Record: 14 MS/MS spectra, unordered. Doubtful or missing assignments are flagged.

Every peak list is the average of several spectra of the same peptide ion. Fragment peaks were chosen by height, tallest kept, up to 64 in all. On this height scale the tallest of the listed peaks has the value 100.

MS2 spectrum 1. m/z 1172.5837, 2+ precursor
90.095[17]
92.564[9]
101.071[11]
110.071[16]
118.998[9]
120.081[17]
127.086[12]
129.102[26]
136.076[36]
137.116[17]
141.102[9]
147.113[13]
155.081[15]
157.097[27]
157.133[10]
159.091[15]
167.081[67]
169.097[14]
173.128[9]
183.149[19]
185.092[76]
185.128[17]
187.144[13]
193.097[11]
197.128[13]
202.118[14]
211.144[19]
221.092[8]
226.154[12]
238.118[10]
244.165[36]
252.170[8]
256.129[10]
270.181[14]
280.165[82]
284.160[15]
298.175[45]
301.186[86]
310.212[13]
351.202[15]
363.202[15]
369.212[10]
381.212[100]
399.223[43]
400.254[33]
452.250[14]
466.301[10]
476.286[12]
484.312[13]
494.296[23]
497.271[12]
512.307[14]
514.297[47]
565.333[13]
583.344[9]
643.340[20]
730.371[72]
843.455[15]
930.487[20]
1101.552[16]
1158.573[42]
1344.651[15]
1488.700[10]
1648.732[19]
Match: LAPSLTLGCGSWGGNSISENVGPK [0.99]
Annotation: y3 at 301.186, internal PSL-H2O at 280.165, y7 at 730.371, y5 at 514.297, internal PSL at 298.175, internal PSLT at 399.223, y12 at 1158.573, y2 at 244.165, y4 at 400.254, y1-H2O at 129.102, y6 at 643.340, y9 at 930.487, y17 at 1648.732, b2 at 185.128, y11 at 1101.552, y3-NH3 at 284.160, b4-H2O at 351.202, y8 at 843.455, y13 at 1344.651, imm(W) at 159.091, internal PSLTL at 512.307, y1 at 147.113, b6-H2O at 565.333, y2-H2O at 226.154, y5-NH3 at 497.271, y15 at 1488.700, internal APS-H2O at 238.118, internal APS at 256.129, b4 at 369.212, a2 at 157.133, b6 at 583.344

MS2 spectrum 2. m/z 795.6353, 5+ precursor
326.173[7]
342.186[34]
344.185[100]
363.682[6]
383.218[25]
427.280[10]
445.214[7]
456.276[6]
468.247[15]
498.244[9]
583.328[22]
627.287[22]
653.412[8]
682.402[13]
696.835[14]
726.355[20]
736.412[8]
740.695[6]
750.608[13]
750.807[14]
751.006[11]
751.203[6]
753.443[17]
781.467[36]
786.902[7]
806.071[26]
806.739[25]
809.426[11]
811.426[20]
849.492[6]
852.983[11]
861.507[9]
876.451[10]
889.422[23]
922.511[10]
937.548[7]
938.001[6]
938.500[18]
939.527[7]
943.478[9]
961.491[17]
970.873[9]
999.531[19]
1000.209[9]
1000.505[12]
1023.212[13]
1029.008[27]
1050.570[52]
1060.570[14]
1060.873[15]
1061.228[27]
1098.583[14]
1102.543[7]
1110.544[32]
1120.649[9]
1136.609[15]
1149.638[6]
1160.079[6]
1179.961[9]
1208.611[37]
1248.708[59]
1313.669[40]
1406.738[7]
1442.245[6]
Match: LIPLMILNALAGKPLPVYGNGQQIRDWLYVEDHAR [0.99]
Annotation: y22^2 at 1313.669, y20^2 at 1208.611, internal PLM at 342.186, y18^2 at 1110.544, y17^2 at 1029.008, y20^3 at 806.071, y3 at 383.218, y7 at 889.422, y5 at 627.287, y6 at 726.355, y25^3 at 961.491, y29^3 at 1098.583, internal PLMILN at 682.402, y16^2 at 1000.505, y31^3 at 1179.961, y15^2 at 943.478, y4 at 498.244, y7^2 at 445.214, y12^2 at 786.902, y19^2 at 1160.079, y18^3 at 740.695, y6^2 at 363.682

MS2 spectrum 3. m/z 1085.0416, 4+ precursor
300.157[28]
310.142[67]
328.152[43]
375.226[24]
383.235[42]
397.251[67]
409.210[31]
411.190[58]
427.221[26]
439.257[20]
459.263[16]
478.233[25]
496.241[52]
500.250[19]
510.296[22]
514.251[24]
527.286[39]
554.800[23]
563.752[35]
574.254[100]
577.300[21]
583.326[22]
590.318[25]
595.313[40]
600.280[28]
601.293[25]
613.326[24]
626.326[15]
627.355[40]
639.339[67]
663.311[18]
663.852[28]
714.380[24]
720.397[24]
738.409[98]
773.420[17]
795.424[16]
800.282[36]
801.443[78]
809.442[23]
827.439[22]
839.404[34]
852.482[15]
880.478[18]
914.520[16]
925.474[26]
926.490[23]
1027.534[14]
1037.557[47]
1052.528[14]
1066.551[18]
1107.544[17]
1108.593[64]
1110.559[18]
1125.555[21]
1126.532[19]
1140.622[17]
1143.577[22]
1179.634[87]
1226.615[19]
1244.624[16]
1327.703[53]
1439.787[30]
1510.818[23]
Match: LADPLEVGELAAFLASDESSYLTGTQN(deam)VIDGGSTLPETVSVGI [0.90]
Annotation: b7 at 738.409, b12 at 1179.634, y8 at 801.443, b6 at 639.339, internal PET-H2O at 310.142, b11 at 1108.593, b10 at 1037.557, internal PET at 328.152, b14 at 1439.787, b3 at 300.157, internal PETV at 427.221, internal PETVSV at 613.326, internal PETVS at 514.251, b7-H2O at 720.397, y4 at 375.226, b15 at 1510.818, b5 at 510.296, internal PLEV at 439.257, y9 at 914.520, b8 at 795.424

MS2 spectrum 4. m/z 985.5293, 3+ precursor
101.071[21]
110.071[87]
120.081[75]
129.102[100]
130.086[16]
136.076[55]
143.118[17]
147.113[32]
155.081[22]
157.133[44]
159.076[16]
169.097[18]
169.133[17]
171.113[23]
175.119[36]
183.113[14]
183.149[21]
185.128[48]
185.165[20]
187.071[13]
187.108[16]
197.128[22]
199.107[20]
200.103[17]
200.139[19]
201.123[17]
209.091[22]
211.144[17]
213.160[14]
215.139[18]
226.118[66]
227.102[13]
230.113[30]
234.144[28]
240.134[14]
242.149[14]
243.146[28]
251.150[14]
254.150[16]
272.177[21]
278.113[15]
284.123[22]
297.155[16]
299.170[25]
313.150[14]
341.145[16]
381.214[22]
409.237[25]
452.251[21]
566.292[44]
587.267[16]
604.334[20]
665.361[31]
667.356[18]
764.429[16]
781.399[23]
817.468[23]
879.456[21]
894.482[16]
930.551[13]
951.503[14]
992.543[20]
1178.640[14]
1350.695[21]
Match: LANKPGVHIYNLGAGVGN(deam)SVLDVVNAFSK [0.98]
Annotation: y1-H2O at 129.102, imm(H) at 110.071, imm(F) at 120.081, imm(Y) at 136.076, b2 at 185.128, y5 at 566.292, a2 at 157.133, y1 at 147.113, y6 at 665.361, y2 at 234.144, internal NK at 243.146, b8^2 at 409.237, b3 at 299.170, internal LG at 171.113, b8 at 817.468, y3 at 381.214, internal PG at 155.081, y4 at 452.251, y13 at 1350.695, y8 at 879.456, internal VL-CO at 185.165, b11^2 at 604.334, y9 at 992.543, internal SV-H2O at 169.097, internal PGVHIY at 667.356, internal LG-CO at 143.118, y7 at 764.429, b5-NH3^2 at 254.150, internal SV at 187.108, y1-NH3 at 130.086, internal YN at 278.113, internal LGA at 242.149, internal HI at 251.150, y11 at 1178.640, internal VL at 213.160, b9 at 930.551

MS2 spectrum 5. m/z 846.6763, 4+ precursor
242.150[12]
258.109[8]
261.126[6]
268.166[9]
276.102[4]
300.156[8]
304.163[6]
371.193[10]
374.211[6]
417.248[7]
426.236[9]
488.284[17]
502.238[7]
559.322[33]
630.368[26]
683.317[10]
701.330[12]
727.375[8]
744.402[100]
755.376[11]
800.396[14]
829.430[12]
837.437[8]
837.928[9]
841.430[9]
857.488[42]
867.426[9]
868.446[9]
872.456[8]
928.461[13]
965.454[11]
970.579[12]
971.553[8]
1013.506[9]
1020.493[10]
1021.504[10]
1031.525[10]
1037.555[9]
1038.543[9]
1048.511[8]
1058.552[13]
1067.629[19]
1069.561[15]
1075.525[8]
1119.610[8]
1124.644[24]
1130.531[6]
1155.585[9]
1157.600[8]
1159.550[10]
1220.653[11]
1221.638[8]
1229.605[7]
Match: LGEAMQAVQFGNPAERNDIAM(ox)GPLINAAALER [0.99]
Annotation: y7 at 744.402, y8 at 857.488, y5 at 559.322, y6 at 630.368, y11 at 1124.644, y10 at 1067.629, y4 at 488.284, y20^2 at 1069.561, b8 at 800.396, b9 at 928.461, b7 at 701.330, y9 at 970.579, b19^2 at 1021.504, b4 at 371.193, b7-H2O at 683.317, internal GPL at 268.166, y20-CH4SO^2 at 1037.555, internal GEA at 258.109, y7-NH3 at 727.375, b3 at 300.156, b10 at 1075.525, b20-NH3^2 at 1048.511, y3 at 417.248, b5 at 502.238, b21^2 at 1130.531, y2 at 304.163, internal AM(ox)G at 276.102

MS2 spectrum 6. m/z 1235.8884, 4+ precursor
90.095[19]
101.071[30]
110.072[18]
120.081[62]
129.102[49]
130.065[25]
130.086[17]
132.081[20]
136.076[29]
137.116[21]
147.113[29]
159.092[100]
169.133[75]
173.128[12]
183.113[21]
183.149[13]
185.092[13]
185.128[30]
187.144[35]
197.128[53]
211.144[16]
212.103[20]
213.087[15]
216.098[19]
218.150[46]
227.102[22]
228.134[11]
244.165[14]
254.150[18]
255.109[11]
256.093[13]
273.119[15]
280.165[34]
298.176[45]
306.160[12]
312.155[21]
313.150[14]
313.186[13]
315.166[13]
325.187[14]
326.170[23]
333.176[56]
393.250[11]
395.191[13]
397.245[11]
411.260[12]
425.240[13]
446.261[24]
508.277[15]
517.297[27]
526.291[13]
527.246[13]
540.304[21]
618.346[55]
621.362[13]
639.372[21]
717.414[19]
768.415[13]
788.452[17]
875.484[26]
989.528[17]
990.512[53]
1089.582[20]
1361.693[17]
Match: LDPVTLEVTQAIHNDLKPFGATINNTTQTLWFGNTVN(deam)SAVTAIDAK [0.85]
Annotation: imm(W) at 159.092, internal PV-CO at 169.133, imm(F) at 120.081, y3 at 333.176, y6 at 618.346, y10 at 990.512, internal PV at 197.128, y1-H2O at 129.102, y2 at 218.150, a3 at 298.176, internal AI at 185.128, imm(Q) at 101.071, y1 at 147.113, y5 at 517.297, y9 at 875.484, y4 at 446.261, b3 at 326.170, internal PVTLE at 540.304, internal DPV at 312.155, b6 at 639.372, y11 at 1089.582, y7 at 717.414, internal NT at 216.098, imm(H) at 110.072, y14 at 1361.693, y1-NH3 at 130.086, y8 at 788.452, internal DP at 213.087, internal GNT at 273.119, b5-H2O at 508.277, internal QAI at 313.186, b7 at 768.415, internal DP-CO at 185.092, b6-H2O at 621.362, b5 at 526.291, b4 at 425.240, y3-H2O at 315.166, internal PVTL at 411.260, internal IN at 228.134, internal GNT-H2O at 255.109, a4 at 397.245

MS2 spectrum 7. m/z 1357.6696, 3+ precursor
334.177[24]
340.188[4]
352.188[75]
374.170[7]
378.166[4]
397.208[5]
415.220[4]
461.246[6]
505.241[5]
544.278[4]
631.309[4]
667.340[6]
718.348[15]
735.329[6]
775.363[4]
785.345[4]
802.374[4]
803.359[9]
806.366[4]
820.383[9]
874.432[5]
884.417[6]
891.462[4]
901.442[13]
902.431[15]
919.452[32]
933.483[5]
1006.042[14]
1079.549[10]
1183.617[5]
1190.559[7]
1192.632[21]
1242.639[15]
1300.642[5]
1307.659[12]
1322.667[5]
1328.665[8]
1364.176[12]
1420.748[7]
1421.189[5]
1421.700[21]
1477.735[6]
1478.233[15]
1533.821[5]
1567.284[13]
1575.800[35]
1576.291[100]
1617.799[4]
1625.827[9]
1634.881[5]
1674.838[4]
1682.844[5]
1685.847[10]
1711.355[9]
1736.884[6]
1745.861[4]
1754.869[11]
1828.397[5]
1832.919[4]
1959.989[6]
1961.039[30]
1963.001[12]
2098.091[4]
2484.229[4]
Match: LATEFSGN(deam)VPVLN(deam)AGDGSNQHPTQTLLDLFTIQETQGR [0.90]
Annotation: y29^2 at 1576.291, y17 at 1961.039, y26^2 at 1421.700, y10 at 1192.632, y6 at 718.348, y27^2 at 1478.233, b9-H2O at 902.431, y22^2 at 1242.639, y29-H2O^2 at 1567.284, y25^2 at 1364.176, y11 at 1307.659, y9 at 1079.549, y30^2 at 1625.827, b8-H2O at 803.359, y24^2 at 1328.665, y12 at 1420.748, y4 at 461.246, y13 at 1533.821, y14 at 1634.881, b4-H2O at 397.208, b4 at 415.220, y18 at 2098.091, y22 at 2484.229, internal TEF at 378.166, y31-NH3^2 at 1674.838, b6-H2O at 631.309, b5-H2O at 544.278

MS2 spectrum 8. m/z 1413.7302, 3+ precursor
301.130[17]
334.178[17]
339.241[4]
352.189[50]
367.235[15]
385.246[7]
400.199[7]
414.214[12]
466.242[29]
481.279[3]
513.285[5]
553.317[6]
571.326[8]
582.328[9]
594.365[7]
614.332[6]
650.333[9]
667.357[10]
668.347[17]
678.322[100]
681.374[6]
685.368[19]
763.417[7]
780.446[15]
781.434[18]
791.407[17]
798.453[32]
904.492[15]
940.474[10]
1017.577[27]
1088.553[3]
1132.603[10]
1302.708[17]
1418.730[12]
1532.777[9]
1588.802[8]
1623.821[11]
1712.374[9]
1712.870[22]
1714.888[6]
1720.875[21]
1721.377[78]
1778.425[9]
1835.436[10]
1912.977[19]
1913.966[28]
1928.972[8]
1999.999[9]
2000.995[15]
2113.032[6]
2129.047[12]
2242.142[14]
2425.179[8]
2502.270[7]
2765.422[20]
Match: LATVWNIPVATNVATADFIIQSPHFN(deam)DAVDILIPDYQR [0.90]
Annotation: y5 at 678.322, y31^2 at 1721.377, b7 at 798.453, y3 at 466.242, y8 at 1017.577, y31-NH3^2 at 1712.870, b6 at 685.368, b7-NH3 at 781.434, y11 at 1302.708, y6 at 791.407, b6-NH3 at 668.347, internal WN at 301.130, b7-H2O at 780.446, b4-H2O at 367.235, y7 at 904.492, internal WNI at 414.214, y18 at 2129.047, y9 at 1132.603, b6-H2O at 667.357, y13 at 1532.777, internal PVATNV at 582.328, y31-H2O^2 at 1712.374, b5 at 571.326, internal VWN at 400.199, y21 at 2502.270, b4 at 385.246, b5-H2O at 553.317, internal VWNI at 513.285

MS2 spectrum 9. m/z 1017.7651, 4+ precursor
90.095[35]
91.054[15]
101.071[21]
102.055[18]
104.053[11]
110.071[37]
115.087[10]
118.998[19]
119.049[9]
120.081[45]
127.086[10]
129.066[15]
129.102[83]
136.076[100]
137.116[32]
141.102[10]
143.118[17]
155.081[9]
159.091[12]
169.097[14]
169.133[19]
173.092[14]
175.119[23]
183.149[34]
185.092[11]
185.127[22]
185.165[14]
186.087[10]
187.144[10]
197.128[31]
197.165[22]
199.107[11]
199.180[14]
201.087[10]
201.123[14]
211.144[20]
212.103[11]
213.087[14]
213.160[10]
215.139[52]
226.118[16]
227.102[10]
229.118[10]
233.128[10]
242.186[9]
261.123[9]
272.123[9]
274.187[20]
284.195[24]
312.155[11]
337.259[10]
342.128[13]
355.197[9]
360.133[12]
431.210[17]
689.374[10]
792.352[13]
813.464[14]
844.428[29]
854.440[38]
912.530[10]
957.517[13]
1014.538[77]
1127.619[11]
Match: KIIVACGGAVATSTMAAEEIKELC(cam)QN(deam)HNIPVELIQC(cam)R [0.30]; KIIVACGGAVATSTMAAEEIKELC(cam)QNHN(deam)IPVELIQC(cam)R [0.25]
The peaks do not settle the modification site.
Annotation (top candidate): y8 at 1014.538, imm(H) at 110.071, y1 at 175.119, imm(Q) at 101.071, b3-H2O^2 at 169.133, imm(E) at 102.055, b9 at 813.464, imm(M) at 104.053, y9 at 1127.619, b10 at 912.530, y5 at 689.374, b3-H2O at 337.259, b2 at 242.186

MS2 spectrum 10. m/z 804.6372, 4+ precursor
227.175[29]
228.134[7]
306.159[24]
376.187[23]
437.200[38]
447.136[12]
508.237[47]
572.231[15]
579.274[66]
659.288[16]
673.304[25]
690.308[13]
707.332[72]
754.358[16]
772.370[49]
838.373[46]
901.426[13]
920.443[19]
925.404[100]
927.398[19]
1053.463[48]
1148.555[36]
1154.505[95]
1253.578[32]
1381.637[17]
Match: LLDSEDVFIDLLTDSGTGAVTQSMQAAMMR [0.90]
Annotation: y8 at 925.404, y10 at 1154.505, y6 at 707.332, y5 at 579.274, b7 at 772.370, y9 at 1053.463, y4 at 508.237, y7 at 838.373, y3 at 437.200, y11 at 1253.578, b2 at 227.175, b6 at 673.304, y2 at 306.159, internal FID at 376.187, y13 at 1381.637, b7-H2O at 754.358, b8-H2O at 901.426, y6-NH3 at 690.308, internal DSED at 447.136, internal GAV at 228.134

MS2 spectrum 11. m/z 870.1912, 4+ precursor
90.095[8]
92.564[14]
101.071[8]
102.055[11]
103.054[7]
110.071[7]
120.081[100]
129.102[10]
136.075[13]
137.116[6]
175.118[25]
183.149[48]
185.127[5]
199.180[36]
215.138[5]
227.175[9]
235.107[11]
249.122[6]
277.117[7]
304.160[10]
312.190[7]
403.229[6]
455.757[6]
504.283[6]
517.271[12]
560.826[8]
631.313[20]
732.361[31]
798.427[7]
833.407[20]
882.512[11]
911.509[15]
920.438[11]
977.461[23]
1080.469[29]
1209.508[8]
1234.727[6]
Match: LIPITSQNRIPLLQNGTFDFECGSTTNNVER [0.90]
Annotation: imm(F) at 120.081, a2 at 199.180, y6 at 732.361, y10 at 1080.469, y1 at 175.118, y9 at 977.461, y5 at 631.313, y7 at 833.407, y4 at 517.271, imm(E) at 102.055, y8 at 920.438, y2 at 304.160, b2 at 227.175, y11 at 1209.508, imm(Q) at 101.071, internal FE at 277.117, internal PIT at 312.190, internal TF at 249.122, y3 at 403.229, internal IT at 215.138

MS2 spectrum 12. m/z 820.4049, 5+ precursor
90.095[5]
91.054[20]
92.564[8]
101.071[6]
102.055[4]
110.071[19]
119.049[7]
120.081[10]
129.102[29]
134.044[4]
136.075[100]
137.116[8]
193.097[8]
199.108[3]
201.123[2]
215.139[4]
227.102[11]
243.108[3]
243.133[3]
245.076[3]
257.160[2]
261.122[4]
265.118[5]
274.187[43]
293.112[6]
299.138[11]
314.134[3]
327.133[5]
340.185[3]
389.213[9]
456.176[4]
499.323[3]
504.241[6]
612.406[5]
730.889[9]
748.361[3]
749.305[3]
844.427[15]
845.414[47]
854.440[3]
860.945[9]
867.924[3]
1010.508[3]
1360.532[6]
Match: LKKEIPDEVHVDPYLC(cam)TYYYEINNQKPPFN(deam)DVR [0.90]
Annotation: imm(Y) at 136.075, y7 at 845.414, y2 at 274.187, imm(H) at 110.071, internal YY-CO at 299.138, imm(F) at 120.081, y3 at 389.213, imm(Q) at 101.071, internal YE at 293.112, y4 at 504.241, internal YY at 327.133, internal TY at 265.118, b5 at 612.406, internal YYE at 456.176, internal PY at 261.122, internal EI-CO at 215.139, imm(E) at 102.055, internal DE at 245.076, internal EIP at 340.185, b17-H2O^2 at 1010.508, y14^2 at 867.924, b4 at 499.323, y6 at 748.361, internal EI at 243.133, internal NQ at 243.108, y2-NH3 at 257.160

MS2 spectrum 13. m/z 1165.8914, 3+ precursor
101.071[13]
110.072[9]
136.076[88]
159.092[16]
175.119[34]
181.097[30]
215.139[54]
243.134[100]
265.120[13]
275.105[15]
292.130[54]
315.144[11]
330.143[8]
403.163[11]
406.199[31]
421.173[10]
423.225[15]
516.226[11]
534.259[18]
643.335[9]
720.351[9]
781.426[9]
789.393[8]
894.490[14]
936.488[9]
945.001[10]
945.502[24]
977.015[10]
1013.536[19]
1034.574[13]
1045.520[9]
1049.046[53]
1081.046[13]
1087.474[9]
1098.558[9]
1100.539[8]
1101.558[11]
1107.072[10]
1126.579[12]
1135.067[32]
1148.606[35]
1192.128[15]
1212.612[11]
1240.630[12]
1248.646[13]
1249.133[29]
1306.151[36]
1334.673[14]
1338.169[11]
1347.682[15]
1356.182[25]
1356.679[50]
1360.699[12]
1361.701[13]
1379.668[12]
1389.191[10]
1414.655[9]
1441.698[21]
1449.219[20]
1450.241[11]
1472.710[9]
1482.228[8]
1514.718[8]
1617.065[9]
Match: LEYQWTN(deam)NIGDAHTIGTRPDNGM(ox)LSLGVSYR [0.50]; LEYQWTNN(deam)IGDAHTIGTRPDNGM(ox)LSLGVSYR [0.40]
The peaks do not settle the modification site.
Annotation (top candidate): b2 at 243.134, imm(Y) at 136.076, a2 at 215.139, y20-CH4SO^2 at 1049.046, y25-CH4SO^2 at 1306.151, y11-CH4SO at 1148.606, y1 at 175.119, b3 at 406.199, y19-CH4SO^2 at 1013.536, b4 at 534.259, imm(W) at 159.092, y8 at 894.490, imm(Q) at 101.071, y13-CH4SO iso1 at 1361.701, y10-CH4SO at 1034.574, y20^2 at 1081.046, y26-H2O^2 at 1379.668, y13-CH4SO at 1360.699, internal WTN(deam) at 403.163, y11 at 1212.612, y25^2 at 1338.169, internal EYQ at 421.173, y18^2 at 977.015, y18-CH4SO^2 at 945.001, imm(H) at 110.072, y10 at 1098.558, b5 at 720.351, y27-H2O^2 at 1472.710, y7 at 781.426, y19^2 at 1045.520

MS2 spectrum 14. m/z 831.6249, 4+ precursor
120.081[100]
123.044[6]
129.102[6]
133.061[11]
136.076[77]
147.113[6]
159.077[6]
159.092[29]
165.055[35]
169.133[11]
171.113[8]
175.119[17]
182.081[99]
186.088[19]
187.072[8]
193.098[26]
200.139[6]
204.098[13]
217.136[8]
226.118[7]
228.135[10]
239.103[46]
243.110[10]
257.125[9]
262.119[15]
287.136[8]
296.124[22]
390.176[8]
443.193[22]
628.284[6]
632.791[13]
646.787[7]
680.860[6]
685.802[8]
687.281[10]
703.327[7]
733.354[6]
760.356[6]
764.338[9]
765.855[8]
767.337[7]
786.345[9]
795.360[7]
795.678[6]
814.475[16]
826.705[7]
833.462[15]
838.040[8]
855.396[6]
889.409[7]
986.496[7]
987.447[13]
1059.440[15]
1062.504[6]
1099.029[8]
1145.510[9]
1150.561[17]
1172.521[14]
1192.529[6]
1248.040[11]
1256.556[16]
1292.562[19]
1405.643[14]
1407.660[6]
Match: LGWSQYHDTGFINNN(deam)GPTHENQLGAGAFGGY [0.65]; LGWSQYHDTGFINN(deam)NGPTHENQLGAGAFGGY [0.10]; LGWSQYHDTGFINNNGPTHEN(deam)QLGAGAFGGY [0.05]
The peaks do not settle the modification site.
Annotation (top candidate): imm(F) at 120.081, y1 at 182.081, imm(Y) at 136.076, y2 at 239.103, imm(W) at 159.092, y3 at 296.124, y4 at 443.193, b11 at 1292.562, internal GAG at 186.088, b22^2 at 1256.556, internal FGG at 262.119, b12 at 1405.643, b8 at 987.447, b22-NH3^2 at 1248.040, internal NQ at 243.110, internal IN at 228.135, b10 at 1145.510, internal GAGA at 257.125, b2 at 171.113, b22^3 at 838.040, b12^2 at 703.327, b11^2 at 646.787, b21^3 at 795.360, b21^2 at 1192.529, internal TG at 159.077, internal IN-CO at 200.139, b7-NH3 at 855.396, b13^2 at 760.356

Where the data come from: This one is from Escherichia coli. Ion dissociation was performed by HCD.